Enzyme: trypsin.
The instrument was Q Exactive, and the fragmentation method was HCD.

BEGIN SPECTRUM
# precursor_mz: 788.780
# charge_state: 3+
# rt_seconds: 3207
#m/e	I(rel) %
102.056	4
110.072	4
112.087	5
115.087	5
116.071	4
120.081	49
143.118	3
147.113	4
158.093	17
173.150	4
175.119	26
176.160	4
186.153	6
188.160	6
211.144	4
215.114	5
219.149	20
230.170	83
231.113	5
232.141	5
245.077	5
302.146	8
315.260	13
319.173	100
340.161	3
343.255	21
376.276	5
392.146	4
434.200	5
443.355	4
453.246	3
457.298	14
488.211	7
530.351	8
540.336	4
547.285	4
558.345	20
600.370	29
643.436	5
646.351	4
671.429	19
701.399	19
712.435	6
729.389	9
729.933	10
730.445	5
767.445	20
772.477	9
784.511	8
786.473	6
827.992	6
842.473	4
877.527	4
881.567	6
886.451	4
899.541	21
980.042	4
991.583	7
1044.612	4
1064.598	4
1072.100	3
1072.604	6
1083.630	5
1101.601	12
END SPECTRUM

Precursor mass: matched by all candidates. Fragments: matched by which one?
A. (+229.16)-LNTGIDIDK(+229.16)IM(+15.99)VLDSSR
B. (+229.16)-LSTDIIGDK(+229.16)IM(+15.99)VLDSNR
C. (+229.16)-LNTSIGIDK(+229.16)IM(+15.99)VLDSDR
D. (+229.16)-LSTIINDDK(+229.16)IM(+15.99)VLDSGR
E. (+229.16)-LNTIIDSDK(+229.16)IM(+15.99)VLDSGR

E. Matches among the b and y ions: 4 for A, 3 for B, 4 for C, 10 for D and 15 for E.

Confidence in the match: 99%
Identified fragments: 112.087 is R-NH3 immonium, 158.093 is y1-NH3+, 175.119 is y1+, 215.114 is y2-NH3+, 230.170 is whole tag, 232.141 is y2+, 302.146 is y3-NH3+, 315.260 is a1+, 319.173 is y3+, 343.255 is b1+, 434.200 is y4+, 457.298 is b2+, 530.351 is a3+, 540.336 is b3-H2O+, 547.285 is y5+, 558.345 is b3+, 643.436 is a4+, 646.351 is y6+, 671.429 is b4+, 729.389 is y7-CH4SO+, 729.933 is b9++, 767.445 is precursor-CH4SO+++, 784.511 is b5+, 786.473 is b10++, 842.473 is y8-CH4SO+, 899.541 is b6+, 1101.601 is b8+